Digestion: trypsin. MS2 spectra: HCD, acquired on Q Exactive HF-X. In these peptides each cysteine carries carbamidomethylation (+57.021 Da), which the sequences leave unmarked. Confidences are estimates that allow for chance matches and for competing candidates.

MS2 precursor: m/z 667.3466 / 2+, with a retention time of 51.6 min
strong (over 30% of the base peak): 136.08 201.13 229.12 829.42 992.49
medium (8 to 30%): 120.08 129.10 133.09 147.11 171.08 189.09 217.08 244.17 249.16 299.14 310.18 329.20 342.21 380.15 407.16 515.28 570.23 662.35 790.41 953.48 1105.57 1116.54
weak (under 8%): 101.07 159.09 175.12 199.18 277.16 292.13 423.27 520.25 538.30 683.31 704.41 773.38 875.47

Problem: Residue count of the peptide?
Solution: Its length is 10 residues.

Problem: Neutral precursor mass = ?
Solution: Mass (neutral) 1332.679 Da, computed as (m/z − 1.00728) × 2.

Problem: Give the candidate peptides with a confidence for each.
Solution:
#1 DILYYQDIYK (99%)

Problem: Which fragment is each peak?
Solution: 101.07 is Q immonium, 129.10 is y1-H2O, 136.08 is Y immonium, 147.11 is y1, 201.13 is a2, 229.12 is b2, 249.16 is int. LY-CO, 277.16 is int. LY, 292.13 is int. YQ, 310.18 is y2, 342.21 is b3, 407.16 is int. YQD, 423.27 is y3, 520.25 is int. YQDI, 538.30 is y4, 570.23 is int. YYQD, 829.42 is y6, 992.49 is y7, 1105.57 is y8

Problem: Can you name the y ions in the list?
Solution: y1, y2, y3, y4, y6, y7 and y8.

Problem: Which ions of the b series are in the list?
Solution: b2 and b3.

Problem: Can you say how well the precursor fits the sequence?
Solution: By calculation the m/z is 667.3374, which means an error of +13.8 ppm.

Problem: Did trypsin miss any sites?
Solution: Missed cleavages: none.